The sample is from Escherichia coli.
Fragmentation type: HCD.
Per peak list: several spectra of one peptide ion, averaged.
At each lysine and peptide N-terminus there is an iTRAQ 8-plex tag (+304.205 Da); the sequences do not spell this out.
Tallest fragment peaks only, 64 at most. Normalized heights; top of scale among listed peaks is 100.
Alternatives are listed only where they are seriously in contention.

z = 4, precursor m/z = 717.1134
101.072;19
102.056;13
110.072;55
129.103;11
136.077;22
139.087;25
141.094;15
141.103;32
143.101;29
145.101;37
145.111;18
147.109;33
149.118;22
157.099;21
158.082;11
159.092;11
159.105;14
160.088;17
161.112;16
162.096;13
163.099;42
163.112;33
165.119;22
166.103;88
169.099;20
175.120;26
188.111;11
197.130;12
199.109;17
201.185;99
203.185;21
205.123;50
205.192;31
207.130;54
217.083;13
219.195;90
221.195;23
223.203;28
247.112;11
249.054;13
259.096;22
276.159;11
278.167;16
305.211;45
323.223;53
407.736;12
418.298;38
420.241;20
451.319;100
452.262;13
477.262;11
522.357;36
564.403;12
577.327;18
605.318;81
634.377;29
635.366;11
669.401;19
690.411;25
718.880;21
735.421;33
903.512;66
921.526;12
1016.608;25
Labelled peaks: y1 +K (451.319), y2 +A (522.357), b1 +L (418.298), b3 +TD (634.377), b4 +T (735.421), b6 +PA (903.512), y6-CH4SO (921.526), imm. Q (101.072), imm. E (102.056), whole tag (305.211)
Top candidate: LTDTPAIVSTDADEM[Oxidation]STQM[Oxidation]AK
Confidence: 90%
Formula: C105[13C]14H201N29[15N]2O45S2; Monoisotopic mass: 2864.4245 Da; Intensity explained: 21%; Protein's organism: Escherichia coli